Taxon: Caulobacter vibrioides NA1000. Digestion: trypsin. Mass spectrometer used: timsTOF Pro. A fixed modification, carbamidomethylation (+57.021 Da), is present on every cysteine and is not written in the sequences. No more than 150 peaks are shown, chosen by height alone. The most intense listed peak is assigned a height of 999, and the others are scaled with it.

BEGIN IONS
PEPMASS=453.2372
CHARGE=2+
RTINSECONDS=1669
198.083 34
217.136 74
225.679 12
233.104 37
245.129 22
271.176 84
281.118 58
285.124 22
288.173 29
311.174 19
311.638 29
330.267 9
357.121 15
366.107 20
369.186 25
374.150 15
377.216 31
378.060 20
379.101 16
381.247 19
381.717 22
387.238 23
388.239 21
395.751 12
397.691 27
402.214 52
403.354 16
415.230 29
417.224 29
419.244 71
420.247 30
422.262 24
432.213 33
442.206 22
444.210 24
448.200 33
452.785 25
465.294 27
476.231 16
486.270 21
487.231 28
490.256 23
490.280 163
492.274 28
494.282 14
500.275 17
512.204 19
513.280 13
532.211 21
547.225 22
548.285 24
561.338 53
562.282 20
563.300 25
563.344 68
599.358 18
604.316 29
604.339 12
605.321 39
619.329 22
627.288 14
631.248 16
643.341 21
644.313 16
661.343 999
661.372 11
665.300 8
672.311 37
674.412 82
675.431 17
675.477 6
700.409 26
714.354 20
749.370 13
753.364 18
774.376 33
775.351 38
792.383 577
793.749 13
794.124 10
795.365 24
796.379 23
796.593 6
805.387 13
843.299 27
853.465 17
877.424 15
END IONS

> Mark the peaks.
y3+ 419.244 | y4+ 490.280 | y5+ 604.316 | y6+ 661.343 | y7+ 792.383 | b2+ 245.129 | b5+ 487.231 | y2-NH3+ 271.176 | y3-NH3+ 402.214 | y6-NH3+ 644.313 | y7-NH3+ 775.351 | a2+ 217.136 | internal MGNA 374.150 | y3+ isotope 420.247

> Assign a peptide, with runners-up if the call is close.
IMGNAMLR
Match confidence: very strong, 99%
Lower-ranked matches: none found

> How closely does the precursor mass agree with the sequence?
Theoretical m/z 453.2384; mass error -2.7 ppm.